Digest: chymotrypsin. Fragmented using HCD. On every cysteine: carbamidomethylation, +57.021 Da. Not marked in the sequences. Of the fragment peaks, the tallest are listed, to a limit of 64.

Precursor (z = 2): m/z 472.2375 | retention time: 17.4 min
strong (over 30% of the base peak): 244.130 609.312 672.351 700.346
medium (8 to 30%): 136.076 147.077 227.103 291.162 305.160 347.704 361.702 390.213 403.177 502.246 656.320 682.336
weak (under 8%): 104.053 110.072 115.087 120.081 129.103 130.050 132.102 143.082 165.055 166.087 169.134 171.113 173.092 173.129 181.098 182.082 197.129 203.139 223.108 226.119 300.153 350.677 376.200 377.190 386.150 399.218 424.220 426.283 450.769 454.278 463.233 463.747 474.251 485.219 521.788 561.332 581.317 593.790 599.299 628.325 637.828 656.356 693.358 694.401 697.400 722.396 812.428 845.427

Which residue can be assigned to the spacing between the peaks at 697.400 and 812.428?
The step is 115.028; aspartate (D) has residue mass 115.027 and matches it.

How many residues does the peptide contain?
The peptide is 8 residues long.

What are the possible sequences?
MDRVPTPQ - 99%

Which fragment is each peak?
244.130 [y2], 700.346 [b6], 672.351 [a6], 682.336 [b6-H2O], 147.077 [y1], 403.177 [b3], 502.246 [b4], 227.103 [y2-NH3], 474.251 [a4], 169.134 [internal VP-CO], 812.428 [y7], 104.053 [immonium M], 130.050 [y1-NH3], 197.129 [internal VP], 386.150 [b3-NH3], 454.278 [internal RVPT], 697.400 [y6], 599.299 [b5], 300.153 [b5^2], 485.219 [b4-NH3], 463.233 [prec-H2O^2], 226.119 [y2-H2O], 350.677 [b6^2], 424.220 [y4-H2O]

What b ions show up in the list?
b3, b4, b5 and b6.

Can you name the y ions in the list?
y1, y2, y6 and y7.